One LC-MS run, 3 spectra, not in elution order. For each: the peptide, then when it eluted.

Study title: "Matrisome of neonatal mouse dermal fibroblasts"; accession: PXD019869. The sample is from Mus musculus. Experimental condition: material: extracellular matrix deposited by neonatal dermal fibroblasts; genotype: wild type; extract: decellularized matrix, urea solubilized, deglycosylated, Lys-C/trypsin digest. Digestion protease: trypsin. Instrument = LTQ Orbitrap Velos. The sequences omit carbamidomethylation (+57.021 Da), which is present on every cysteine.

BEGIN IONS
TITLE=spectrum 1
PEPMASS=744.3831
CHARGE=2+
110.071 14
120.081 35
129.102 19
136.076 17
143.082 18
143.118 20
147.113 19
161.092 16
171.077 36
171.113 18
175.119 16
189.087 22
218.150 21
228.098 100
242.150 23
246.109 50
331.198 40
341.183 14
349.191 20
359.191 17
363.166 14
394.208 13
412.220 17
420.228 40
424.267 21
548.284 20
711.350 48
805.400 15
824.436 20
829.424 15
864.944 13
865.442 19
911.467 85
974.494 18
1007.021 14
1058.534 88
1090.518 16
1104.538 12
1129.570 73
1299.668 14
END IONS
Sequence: STGLAFSLYQAMAK
Reliability: 99%
Explained peaks: 120.081 [Imm-F], 129.102 [y_1-H2O], 136.076 [Imm-Y], 143.118 [int. GL-CO], 147.113 [y_1], 161.092 [a_2], 171.077 [b_2-H2O], 171.113 [int. GL], 189.087 [b_2], 218.150 [y_2], 228.098 [b_3-H2O], 242.150 [int. GLA], 246.109 [b_3], 331.198 [a_4], 341.183 [b_4-H2O], 349.191 [y_3], 359.191 [b_4], 363.166 [int. YQA], 412.220 [b_5-H2O], 420.228 [y_4], 548.284 [y_5], 711.350 [y_6], 824.436 [y_7], 911.467 [y_8], 1058.534 [y_9], 1129.570 [y_10], 1299.668 [y_12]
RT: 88.4 min

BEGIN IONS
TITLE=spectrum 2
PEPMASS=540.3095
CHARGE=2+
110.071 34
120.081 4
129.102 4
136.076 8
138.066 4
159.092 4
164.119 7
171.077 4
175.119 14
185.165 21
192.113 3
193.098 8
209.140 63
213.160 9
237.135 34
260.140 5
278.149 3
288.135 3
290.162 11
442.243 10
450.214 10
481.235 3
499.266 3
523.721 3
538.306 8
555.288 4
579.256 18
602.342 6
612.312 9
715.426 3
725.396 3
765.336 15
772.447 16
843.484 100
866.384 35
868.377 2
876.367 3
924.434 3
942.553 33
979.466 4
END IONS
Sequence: HVAGLWAAVR
Reliability: 99%
Explained peaks: 110.071 [Imm-H], 159.092 [Imm-W], 175.119 [y_1], 209.140 [a_2], 237.135 [b_2], 290.162 [b_3-H2O], 442.243 [int. LWAA], 602.342 [y_5], 715.426 [y_6], 772.447 [y_7], 843.484 [y_8], 942.553 [y_9]
Likely interfering peptide: VLTWESGMR (2+, m/z 539.77): 213.160 [b_2], 450.214 [y_4], 579.256 [y_5], 765.336 [y_6], 866.384 [y_7], 979.466 [y_8]
RT: 41.6 min

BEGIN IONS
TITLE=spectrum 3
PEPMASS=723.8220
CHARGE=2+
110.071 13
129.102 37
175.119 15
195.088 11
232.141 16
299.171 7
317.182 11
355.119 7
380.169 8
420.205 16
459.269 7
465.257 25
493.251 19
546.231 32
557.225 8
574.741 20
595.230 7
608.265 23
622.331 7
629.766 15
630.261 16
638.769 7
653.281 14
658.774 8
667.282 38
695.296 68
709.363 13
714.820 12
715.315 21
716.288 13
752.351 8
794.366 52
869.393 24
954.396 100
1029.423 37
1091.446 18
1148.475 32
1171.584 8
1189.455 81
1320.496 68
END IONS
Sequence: IGQGHCVSGMGMGR
Reliability: 99%
Explained peaks: 110.071 [Imm-H], 175.119 [y_1], 195.088 [int. GH], 232.141 [y_2], 299.171 [b_3], 355.119 [int. GHC], 380.169 [int. GQGH], 420.205 [y_4], 465.257 [a_5], 493.251 [b_5], 546.231 [y_10++], 574.741 [y_11++], 608.265 [y_6], 629.766 [y_12-H2O++], 630.261 [y_12-NH3++], 638.769 [y_12++], 653.281 [b_6], 658.774 [y_13-NH3++], 667.282 [y_13++], 695.296 [y_7], 714.820 [prec-H2O++], 715.315 [prec-NH3++], 752.351 [b_7], 794.366 [y_8], 954.396 [y_9], 1091.446 [y_10], 1148.475 [y_11]
RT: 19.3 min